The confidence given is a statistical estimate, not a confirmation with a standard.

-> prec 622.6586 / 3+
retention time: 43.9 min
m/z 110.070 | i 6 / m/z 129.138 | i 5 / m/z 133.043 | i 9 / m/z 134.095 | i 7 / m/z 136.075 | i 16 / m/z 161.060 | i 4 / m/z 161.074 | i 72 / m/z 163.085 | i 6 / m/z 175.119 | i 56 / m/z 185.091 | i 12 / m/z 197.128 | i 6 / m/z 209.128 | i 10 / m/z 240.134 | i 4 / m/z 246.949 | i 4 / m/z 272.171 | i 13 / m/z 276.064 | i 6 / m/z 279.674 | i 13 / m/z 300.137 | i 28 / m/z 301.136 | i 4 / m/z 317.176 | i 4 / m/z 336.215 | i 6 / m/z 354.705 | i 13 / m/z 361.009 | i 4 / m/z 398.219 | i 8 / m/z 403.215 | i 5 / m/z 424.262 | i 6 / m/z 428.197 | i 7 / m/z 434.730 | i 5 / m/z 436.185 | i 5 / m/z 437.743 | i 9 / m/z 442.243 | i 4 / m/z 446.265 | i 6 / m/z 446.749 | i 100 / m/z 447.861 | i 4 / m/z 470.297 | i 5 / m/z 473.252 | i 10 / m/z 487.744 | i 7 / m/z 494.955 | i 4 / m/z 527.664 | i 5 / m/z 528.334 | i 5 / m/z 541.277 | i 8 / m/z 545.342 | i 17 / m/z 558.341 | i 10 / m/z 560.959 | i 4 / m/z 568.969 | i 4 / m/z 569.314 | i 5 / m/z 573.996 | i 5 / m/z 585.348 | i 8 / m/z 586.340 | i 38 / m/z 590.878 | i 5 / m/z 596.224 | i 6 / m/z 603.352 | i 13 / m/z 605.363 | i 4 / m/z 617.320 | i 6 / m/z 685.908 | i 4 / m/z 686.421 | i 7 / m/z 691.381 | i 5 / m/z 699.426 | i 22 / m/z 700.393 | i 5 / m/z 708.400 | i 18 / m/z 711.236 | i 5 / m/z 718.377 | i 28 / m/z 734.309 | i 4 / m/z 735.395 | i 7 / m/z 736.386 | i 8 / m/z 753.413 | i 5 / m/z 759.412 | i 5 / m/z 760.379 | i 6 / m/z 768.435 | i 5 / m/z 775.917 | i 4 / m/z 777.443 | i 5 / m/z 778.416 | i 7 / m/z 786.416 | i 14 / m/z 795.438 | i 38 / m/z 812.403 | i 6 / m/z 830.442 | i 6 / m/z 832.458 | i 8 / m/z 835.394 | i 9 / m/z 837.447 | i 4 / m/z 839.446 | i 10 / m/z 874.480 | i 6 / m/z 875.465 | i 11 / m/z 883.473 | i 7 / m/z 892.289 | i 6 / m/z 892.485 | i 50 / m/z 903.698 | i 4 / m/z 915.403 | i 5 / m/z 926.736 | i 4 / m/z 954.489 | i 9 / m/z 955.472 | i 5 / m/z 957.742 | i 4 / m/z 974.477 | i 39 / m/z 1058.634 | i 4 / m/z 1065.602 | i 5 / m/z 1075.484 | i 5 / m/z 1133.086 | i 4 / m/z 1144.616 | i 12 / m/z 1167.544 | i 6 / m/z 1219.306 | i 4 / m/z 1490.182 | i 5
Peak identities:
- y1, 175.119
- y3, 446.265
- y4, 545.342
- y5, 708.400
- y5++, 354.705
- y6, 795.438
- y6++, 398.219
- y7, 892.485
- y7++, 446.749
- y9, 1167.544
- y13++, 839.446
- b3, 473.252
- b4, 586.340
- b5, 699.426
- b7, 974.477
- b7++, 487.744
- y5-NH3, 691.381
- y6-NH3, 778.416
- y7-H2O, 874.480
- y7-NH3, 875.465
- y7-H2O++, 437.743
- y13-H2O++, 830.442
- b4-NH3, 569.314
- a1, 161.074
- a4, 558.341
- int. PS, 185.091
- int. C(+57.02)D, 276.064
- int. PSYVK(+28.03), 603.352
- int. PSYVK(+28.03)D, 718.377
- imm C(cam), 133.043
- imm Y, 136.075
Ranking:
* (+28.03)-C(+57.02)K(+28.03)QLIC(+57.02)DPSYVK(+28.03)DR (90%)
Modifications: dimethylation on the N-terminus, carbamidomethylation on C1, dimethylation on K2, carbamidomethylation on C6 and dimethylation on K12
Chemical formula: C81H136N22O24S2
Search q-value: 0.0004
Species: Mus musculus
Observed mass: 1864.954 Da
Order taken from the database: K2-Q3, C6-D7, K12-D13

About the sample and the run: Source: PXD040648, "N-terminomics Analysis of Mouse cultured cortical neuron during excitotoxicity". The origin of the sample is Mus musculus. Recorded for this sample: strain: C57BL/6; material: primary cortical neurons (embryonic, 7 days in vitro); medium: neurobasal medium with B27; extract: N-terminal peptide enrichment (TAILS); fraction: fraction 2. The protease here was trypsin. Spectra were recorded on LTQ Orbitrap using HCD fragmentation.